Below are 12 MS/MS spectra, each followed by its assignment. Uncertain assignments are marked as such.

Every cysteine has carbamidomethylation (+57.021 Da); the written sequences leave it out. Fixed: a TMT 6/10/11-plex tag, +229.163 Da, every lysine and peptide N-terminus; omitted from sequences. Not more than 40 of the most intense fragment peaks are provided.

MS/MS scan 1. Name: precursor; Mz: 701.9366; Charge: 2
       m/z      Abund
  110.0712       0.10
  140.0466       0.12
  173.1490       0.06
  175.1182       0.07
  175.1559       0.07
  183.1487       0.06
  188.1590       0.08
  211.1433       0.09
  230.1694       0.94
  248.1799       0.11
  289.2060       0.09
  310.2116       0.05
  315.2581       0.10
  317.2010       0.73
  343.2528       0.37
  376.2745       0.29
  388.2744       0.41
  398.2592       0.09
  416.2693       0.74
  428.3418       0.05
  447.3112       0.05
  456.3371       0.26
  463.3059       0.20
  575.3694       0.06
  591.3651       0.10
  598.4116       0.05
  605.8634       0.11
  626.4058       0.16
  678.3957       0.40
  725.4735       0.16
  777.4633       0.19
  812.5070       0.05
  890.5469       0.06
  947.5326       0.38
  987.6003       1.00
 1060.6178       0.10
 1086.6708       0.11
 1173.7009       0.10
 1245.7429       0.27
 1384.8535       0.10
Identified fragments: 183.1487 -> int PL-CO; 211.1433 -> int PL; 230.1694 -> tag ion; 289.2060 -> a1; 310.2116 -> int VPL; 317.2010 -> b1; 376.2745 -> y1; 388.2744 -> a2; 398.2592 -> b2-H2O; 416.2693 -> b2; 463.3059 -> y2; 591.3651 -> y3; 598.4116 -> a4; 626.4058 -> b4; 678.3957 -> y4; 725.4735 -> b5; 777.4633 -> y5; 812.5070 -> b6; 890.5469 -> y6; 987.6003 -> y7; 1086.6708 -> y8
First choice: SVPLVSQSK
Match probability: 99%
Modified residues: only the fixed ones
Calculated monoisotopic mass: 1401.8597 Da
Mass error: -0.8 ppm

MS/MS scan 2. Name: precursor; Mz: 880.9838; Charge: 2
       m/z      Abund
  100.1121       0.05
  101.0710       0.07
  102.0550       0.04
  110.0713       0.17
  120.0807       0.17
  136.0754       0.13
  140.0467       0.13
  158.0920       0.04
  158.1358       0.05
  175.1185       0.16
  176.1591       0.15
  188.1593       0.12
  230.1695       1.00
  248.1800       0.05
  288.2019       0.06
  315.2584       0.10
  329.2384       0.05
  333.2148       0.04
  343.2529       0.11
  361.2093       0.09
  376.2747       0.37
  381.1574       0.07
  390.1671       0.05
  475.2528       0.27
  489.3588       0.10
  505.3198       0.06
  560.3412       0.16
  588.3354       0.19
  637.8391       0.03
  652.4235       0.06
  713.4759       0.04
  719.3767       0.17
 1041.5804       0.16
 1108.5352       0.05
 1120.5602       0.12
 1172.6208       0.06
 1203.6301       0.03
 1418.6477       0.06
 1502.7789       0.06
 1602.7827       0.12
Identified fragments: 102.0550 -> imm. E; 136.0754 -> imm. Y; 230.1695 -> tag ion; 333.2148 -> a1; 361.2093 -> b1; 376.2747 -> y1; 390.1671 -> int PYE; 475.2528 -> b2; 489.3588 -> y2; 560.3412 -> a3; 588.3354 -> b3; 652.4235 -> y3; 719.3767 -> b4; 1041.5804 -> y6; 1108.5352 -> b7; 1172.6208 -> y7
First choice: MNIMPYEYIK as its M+1 isotope
Match probability: 99%
Modified residues: only the fixed ones
Calculated monoisotopic mass: 1758.9454 Da

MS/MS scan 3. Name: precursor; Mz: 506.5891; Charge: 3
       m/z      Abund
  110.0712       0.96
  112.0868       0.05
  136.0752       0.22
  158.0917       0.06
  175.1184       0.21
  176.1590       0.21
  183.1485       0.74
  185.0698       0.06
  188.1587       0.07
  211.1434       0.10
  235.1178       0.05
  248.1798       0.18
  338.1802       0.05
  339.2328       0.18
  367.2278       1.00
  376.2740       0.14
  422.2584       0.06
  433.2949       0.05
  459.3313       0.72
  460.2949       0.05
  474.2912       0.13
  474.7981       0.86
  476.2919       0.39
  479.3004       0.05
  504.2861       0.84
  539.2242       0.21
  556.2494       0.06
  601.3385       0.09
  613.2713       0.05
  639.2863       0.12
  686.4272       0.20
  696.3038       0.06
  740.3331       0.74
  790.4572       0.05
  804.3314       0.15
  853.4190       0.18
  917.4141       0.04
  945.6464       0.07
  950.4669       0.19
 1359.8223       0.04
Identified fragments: 110.0712 -> imm. H; 112.0868 -> imm. R-NH3; 136.0752 -> imm. Y; 158.0917 -> y1-NH3; 175.1184 -> y1; 183.1485 -> int PI-CO; 211.1434 -> int PI; 235.1178 -> int HP; 338.1802 -> y2; 339.2328 -> a1; 367.2278 -> b1; 476.2919 -> a2; 504.2861 -> b2; 539.2242 -> y3-NH3; 556.2494 -> y3; 601.3385 -> b3; 639.2863 -> y4-CH4SO; 740.3331 -> y5-CH4SO; 804.3314 -> y5; 853.4190 -> y6-CH4SO; 917.4141 -> y6; 950.4669 -> y7-CH4SO
First choice: HHPITM[Oxidation]W[Dioxidation]YR
Match probability: 90%
Modified residues: oxidation on M6 and dioxidation on W7
Calculated monoisotopic mass: 1516.7448 Da
Mass error: +0.4 ppm

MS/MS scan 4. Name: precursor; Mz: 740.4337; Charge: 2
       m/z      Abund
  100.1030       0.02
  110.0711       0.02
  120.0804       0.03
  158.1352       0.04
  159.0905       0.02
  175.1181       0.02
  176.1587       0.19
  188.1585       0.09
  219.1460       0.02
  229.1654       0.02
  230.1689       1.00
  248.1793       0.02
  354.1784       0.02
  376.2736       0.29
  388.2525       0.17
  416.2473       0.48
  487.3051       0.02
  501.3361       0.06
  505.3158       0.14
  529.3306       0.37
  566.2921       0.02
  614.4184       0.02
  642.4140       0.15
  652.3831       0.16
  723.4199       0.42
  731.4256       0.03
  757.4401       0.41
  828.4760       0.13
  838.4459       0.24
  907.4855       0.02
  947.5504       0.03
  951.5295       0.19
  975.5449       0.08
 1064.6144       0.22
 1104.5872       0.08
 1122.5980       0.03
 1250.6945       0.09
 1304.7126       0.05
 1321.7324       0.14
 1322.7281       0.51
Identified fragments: 120.0804 -> imm. F; 159.0905 -> imm. W; 230.1689 -> tag ion; 376.2736 -> y1; 388.2525 -> a1; 416.2473 -> b1; 487.3051 -> y2-H2O; 501.3361 -> a2; 505.3158 -> y2; 529.3306 -> b2; 614.4184 -> a3; 642.4140 -> b3; 652.3831 -> y3; 723.4199 -> y4; 731.4256 -> parent-H2O++; 757.4401 -> b4; 828.4760 -> b5; 838.4459 -> y5; 947.5504 -> a6; 951.5295 -> y6; 975.5449 -> b6; 1064.6144 -> y7; 1104.5872 -> b7
First choice: WLIDAFEK
Match probability: 99%
Modified residues: only the fixed ones
Calculated monoisotopic mass: 1478.8539 Da
Mass error: -0.7 ppm

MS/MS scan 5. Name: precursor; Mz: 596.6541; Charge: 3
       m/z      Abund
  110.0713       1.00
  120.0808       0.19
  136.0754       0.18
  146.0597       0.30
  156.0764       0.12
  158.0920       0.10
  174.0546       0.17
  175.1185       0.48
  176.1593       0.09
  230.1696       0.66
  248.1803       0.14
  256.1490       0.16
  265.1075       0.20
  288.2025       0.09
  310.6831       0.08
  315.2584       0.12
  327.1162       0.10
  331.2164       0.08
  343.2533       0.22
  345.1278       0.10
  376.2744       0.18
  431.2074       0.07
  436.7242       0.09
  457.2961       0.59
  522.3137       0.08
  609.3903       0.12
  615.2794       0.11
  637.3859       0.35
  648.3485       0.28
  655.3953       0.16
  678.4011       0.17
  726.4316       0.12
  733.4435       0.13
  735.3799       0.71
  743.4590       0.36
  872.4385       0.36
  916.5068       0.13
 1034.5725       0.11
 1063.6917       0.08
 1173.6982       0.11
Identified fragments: 110.0713 -> imm. H; 158.0920 -> y1-NH3; 175.1185 -> y1; 230.1696 -> tag ion; 288.2025 -> y2; 315.2584 -> a1; 343.2533 -> b1; 431.2074 -> y3-NH3; 436.7242 -> y7++; 457.2961 -> b2; 637.3859 -> b4-H2O; 648.3485 -> y5; 655.3953 -> b4; 726.4316 -> b5; 735.3799 -> y6; 872.4385 -> y7; 916.5068 -> b6
First choice: INPTAW[Trp->Kynurenin]HSSICLR
Match probability: 90%
Modified residues: oxidation to kynurenine on W6
Calculated monoisotopic mass: 1786.9351 Da
Mass error: +3.0 ppm

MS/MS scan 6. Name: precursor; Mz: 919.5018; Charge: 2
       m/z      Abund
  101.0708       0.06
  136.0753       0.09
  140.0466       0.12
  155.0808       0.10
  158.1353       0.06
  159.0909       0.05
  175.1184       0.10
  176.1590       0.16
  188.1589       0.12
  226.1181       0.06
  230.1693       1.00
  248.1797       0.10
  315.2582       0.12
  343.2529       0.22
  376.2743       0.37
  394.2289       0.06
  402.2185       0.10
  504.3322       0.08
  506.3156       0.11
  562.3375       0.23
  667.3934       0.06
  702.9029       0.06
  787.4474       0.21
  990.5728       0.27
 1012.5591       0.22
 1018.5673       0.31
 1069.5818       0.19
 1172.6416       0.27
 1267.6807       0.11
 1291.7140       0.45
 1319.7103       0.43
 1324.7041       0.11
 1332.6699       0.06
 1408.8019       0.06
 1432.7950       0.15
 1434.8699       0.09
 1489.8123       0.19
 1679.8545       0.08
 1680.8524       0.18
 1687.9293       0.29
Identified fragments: 101.0708 -> imm. Q; 136.0753 -> imm. Y; 159.0909 -> imm. W; 230.1693 -> tag ion; 315.2582 -> a1; 343.2529 -> b1; 376.2743 -> y1; 504.3322 -> y2; 506.3156 -> b2; 667.3934 -> y3
First choice: LYYEGQWYQK as its M+2 isotope
Match probability: 50%

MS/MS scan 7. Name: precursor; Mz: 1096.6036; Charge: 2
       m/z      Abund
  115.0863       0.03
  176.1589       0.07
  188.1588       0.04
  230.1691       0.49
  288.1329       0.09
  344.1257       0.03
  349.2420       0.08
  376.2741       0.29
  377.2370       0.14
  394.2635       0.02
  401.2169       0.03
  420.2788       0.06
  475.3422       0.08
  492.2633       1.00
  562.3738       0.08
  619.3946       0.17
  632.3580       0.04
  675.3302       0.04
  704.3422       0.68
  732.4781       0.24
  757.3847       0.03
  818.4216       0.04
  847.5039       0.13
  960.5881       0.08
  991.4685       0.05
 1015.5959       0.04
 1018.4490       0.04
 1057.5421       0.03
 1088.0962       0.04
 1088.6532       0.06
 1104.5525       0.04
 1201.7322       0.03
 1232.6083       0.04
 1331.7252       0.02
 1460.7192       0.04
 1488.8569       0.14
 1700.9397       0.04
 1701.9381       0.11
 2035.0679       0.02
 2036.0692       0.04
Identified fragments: 230.1691 -> tag ion; 288.1329 -> int PW[Trp->Kynurenin]; 349.2420 -> a1; 376.2741 -> y1; 377.2370 -> b1; 401.2169 -> int PW[Trp->Kynurenin]L; 475.3422 -> y2; 492.2633 -> b2; 562.3738 -> y3; 619.3946 -> y4; 704.3422 -> b4; 732.4781 -> y5; 757.3847 -> int PW[Trp->Kynurenin]LQID; 847.5039 -> y6; 960.5881 -> y7; 991.4685 -> b6; 1088.6532 -> y8; 1104.5525 -> b7; 1201.7322 -> y9; 1232.6083 -> b8; 1460.7192 -> b10; 1488.8569 -> y11; 1700.9397 -> y13
First choice: FDPDPW[Trp->Kynurenin]LQIDLGSVK
Match probability: 90%
Modified residues: oxidation to kynurenine on W6
Calculated monoisotopic mass: 2191.1931 Da
Mass error: -0.2 ppm

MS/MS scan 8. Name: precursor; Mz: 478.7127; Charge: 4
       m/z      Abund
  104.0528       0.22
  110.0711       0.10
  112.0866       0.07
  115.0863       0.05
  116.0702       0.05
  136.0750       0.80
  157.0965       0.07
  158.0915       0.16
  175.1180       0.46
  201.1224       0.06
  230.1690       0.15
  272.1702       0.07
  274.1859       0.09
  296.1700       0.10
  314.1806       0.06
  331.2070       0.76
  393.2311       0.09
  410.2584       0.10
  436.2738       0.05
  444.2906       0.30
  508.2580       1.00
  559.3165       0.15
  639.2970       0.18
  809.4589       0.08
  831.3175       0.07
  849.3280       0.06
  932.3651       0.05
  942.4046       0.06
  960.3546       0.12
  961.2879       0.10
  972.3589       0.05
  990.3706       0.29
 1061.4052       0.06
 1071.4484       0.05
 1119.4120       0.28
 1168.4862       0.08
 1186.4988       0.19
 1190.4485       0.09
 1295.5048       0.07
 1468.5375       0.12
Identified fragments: 104.0528 -> imm. M; 112.0866 -> imm. R-NH3; 136.0750 -> imm. Y; 157.0965 -> int GV; 158.0915 -> y1-NH3; 175.1180 -> y1; 230.1690 -> tag ion; 274.1859 -> y2; 314.1806 -> y3-NH3; 331.2070 -> y3; 393.2311 -> b1; 444.2906 -> y4; 508.2580 -> b2; 559.3165 -> y5; 639.2970 -> b3; 1119.4120 -> b7; 1168.4862 -> y10-H2O; 1186.4988 -> y10; 1190.4485 -> b8; 1468.5375 -> b10
First choice: YDMSPEEAYDLGVR, carrying a calcium ion in place of two protons (+37.947 Da) at an undetermined site
Match probability: 90%

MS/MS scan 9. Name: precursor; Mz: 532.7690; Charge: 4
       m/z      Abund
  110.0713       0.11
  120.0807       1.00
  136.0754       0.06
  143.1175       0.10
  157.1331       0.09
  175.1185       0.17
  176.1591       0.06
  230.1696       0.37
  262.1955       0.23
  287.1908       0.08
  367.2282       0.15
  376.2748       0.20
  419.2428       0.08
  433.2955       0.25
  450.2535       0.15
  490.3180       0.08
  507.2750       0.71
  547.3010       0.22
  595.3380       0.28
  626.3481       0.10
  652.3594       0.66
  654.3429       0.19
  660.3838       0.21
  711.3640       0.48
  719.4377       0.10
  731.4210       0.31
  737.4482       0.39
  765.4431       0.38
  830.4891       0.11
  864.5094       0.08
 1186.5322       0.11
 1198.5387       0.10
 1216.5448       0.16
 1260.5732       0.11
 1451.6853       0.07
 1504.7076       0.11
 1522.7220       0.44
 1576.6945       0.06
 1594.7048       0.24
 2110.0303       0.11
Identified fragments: 120.0807 -> imm. F; 136.0754 -> imm. Y; 230.1696 -> tag ion; 287.1908 -> b1; 376.2748 -> y1; 433.2955 -> y2; 450.2535 -> b2; 507.2750 -> b3; 626.3481 -> a4; 654.3429 -> b4; 711.3640 -> b5; 1576.6945 -> b14-H2O; 1594.7048 -> b14
First choice: GYGFGLGAGTLSMDTGK with a potassium ion in place of a proton (+37.956 Da) (unlocalised)
Match probability: 90%

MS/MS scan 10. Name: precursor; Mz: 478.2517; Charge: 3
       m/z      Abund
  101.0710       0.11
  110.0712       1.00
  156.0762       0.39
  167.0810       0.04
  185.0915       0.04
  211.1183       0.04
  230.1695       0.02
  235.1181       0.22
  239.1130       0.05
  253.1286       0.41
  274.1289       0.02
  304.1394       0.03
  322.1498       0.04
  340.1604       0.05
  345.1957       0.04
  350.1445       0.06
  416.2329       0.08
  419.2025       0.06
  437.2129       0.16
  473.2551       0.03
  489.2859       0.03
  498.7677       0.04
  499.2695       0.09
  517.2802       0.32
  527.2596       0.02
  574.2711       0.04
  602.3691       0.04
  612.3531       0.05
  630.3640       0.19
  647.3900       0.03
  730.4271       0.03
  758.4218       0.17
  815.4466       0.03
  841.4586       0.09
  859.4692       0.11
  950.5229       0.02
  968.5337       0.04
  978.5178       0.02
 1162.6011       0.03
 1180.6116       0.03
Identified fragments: 101.0710 -> imm. Q; 110.0712 -> imm. H; 156.0762 -> y1; 167.0810 -> int PS-H2O; 185.0915 -> int PS; 211.1183 -> int TH-CO; 230.1695 -> tag ion; 235.1181 -> y2-H2O; 239.1130 -> int TH; 253.1286 -> y2; 322.1498 -> y3-H2O; 340.1604 -> y3; 345.1957 -> b1; 416.2329 -> b2; 419.2025 -> y4-H2O; 437.2129 -> y4; 489.2859 -> a3; 498.7677 -> b7++; 499.2695 -> b3-H2O; 517.2802 -> b3; 574.2711 -> y5; 602.3691 -> a4; 612.3531 -> b4-H2O; 630.3640 -> b4; 730.4271 -> a5; 758.4218 -> b5; 841.4586 -> b6-H2O; 859.4692 -> b6; 978.5178 -> b7-H2O; 1162.6011 -> b9-H2O; 1180.6116 -> b9
First choice: DATLQTHPSPH
Match probability: 99%
Modified residues: only the fixed ones
Calculated monoisotopic mass: 1431.7309 Da
Mass error: +1.6 ppm

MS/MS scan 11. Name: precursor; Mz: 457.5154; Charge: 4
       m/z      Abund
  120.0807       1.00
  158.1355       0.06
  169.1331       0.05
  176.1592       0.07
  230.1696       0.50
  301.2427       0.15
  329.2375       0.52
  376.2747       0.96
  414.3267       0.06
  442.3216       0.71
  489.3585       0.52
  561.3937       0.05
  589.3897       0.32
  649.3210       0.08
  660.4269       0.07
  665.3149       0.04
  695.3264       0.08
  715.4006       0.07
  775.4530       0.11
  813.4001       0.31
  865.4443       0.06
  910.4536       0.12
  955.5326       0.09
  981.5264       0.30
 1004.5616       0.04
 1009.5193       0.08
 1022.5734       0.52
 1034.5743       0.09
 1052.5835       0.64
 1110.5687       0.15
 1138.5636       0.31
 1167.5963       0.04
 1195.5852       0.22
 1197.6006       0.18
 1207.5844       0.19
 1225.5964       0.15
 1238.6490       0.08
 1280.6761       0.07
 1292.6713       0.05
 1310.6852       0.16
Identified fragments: 120.0807 -> imm. F; 230.1696 -> tag ion; 301.2427 -> a1; 329.2375 -> b1; 376.2747 -> y1; 414.3267 -> a2; 442.3216 -> b2; 489.3585 -> y2; 561.3937 -> a3; 589.3897 -> b3; 660.4269 -> b4; 775.4530 -> b5; 955.5326 -> y6; 1034.5743 -> y7-H2O; 1052.5835 -> y7; 1110.5687 -> a8; 1138.5636 -> b8; 1197.6006 -> a9; 1207.5844 -> b9-H2O; 1225.5964 -> b9; 1238.6490 -> y9
First choice: VLFADPVESILK, carrying a calcium ion in place of two protons (+37.947 Da) at an undetermined site
Match probability: 90%

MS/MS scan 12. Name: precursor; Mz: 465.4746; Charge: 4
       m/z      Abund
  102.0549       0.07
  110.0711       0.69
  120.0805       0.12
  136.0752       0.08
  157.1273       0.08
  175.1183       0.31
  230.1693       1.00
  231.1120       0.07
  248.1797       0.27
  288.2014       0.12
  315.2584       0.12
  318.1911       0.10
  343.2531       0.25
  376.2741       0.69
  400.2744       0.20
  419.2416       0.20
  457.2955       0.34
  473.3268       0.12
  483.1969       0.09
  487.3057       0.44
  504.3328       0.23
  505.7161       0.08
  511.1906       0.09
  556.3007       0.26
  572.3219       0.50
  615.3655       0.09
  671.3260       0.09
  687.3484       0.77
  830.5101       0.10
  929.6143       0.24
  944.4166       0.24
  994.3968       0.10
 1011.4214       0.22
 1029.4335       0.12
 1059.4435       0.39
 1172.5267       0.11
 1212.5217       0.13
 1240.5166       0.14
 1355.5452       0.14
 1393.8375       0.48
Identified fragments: 102.0549 -> imm. E; 230.1693 -> tag ion; 315.2584 -> a1; 343.2531 -> b1; 376.2741 -> y1; 400.2744 -> b2; 457.2955 -> b3; 487.3057 -> y2-NH3; 504.3328 -> y2; 572.3219 -> b4; 687.3484 -> b5; 1059.4435 -> y7; 1172.5267 -> y8; 1212.5217 -> a10; 1240.5166 -> b10; 1355.5452 -> b11
First choice: IGGDDIDSAEDQK + a calcium ion in place of two protons (+37.947 Da) (site open)
Match probability: 90%

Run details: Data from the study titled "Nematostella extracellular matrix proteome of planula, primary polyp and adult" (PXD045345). The sample was prepared from Nematostella vectensis. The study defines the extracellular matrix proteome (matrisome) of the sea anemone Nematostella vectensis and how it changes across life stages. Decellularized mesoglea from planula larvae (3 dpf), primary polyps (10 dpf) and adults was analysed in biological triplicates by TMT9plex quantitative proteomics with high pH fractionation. Peptides were produced with trypsin as the protease. MS used: Q Exactive.